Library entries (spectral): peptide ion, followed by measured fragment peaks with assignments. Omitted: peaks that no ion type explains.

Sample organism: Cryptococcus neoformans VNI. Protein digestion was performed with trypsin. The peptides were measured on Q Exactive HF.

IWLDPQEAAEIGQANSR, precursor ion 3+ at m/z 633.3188
    70.0657 = 0.09 <imm P>
    84.0449 = 0.09 <imm E-H2O>
    86.0969 = 1.00 <imm L/I>
    101.0712 = 0.04 <imm Q>
    102.0552 = 0.24 <imm E>
    143.0812 = 0.04 <int(AA)>
    159.0914 = 0.09 <imm W>
    171.1128 = 0.03 <int(IG)>
    175.1188 = 0.03 <y1>
    186.0873 = 0.04 <int(GQ)>
    201.0866 = 0.12 <int(EA)>
    226.1185 = 0.06 <int(PQ)>
    262.1505 = 0.05 <y2>
    272.1232 = 0.05 <int(EAA)>
    272.1752 = 0.10 <a2>
    300.1702 = 0.27 <b2>
    355.1606 = 0.09 <int(PQE)>
    373.1994 = 0.04 <y7^2>
    376.1932 = 0.09 <y3>
    413.2535 = 0.05 <b3>
    426.1968 = 0.05 <int(PQEA)>
    447.2303 = 0.17 <y4>
    528.2811 = 0.11 <b4>
    575.2891 = 0.15 <y5>
    615.2844 = 0.05 <y6-NH3>
    626.2753 = 0.05 <int(PQEAAE)>
    745.3937 = 0.11 <y7>
Match confidence: almost certain, 99%

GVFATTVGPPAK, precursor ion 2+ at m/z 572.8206
    70.0656 = 0.26 <imm P>
    72.0812 = 0.58 <imm V>
    84.0811 = 0.09 <imm K-NH3>
    120.0807 = 0.71 <imm F>
    129.1020 = 1.00 <a2>
    147.1124 = 0.20 <y1>
    157.0968 = 0.34 <b2>
    191.1174 = 0.11 <int(FA-CO)>
    201.1229 = 0.09 <y2-NH3>
    219.1121 = 0.17 <int(FA)>
    304.1645 = 0.38 <b3>
    318.1806 = 0.08 <int(VFA)>
    375.2013 = 0.13 <b4>
    412.2542 = 0.51 <y4>
    469.2755 = 0.41 <y5>
    485.7706 = 0.15 <y10-H2O^2>
    568.3441 = 0.17 <y6>
    669.3907 = 0.14 <y7>
    770.4395 = 0.19 <y8>
Match confidence: almost certain, 99%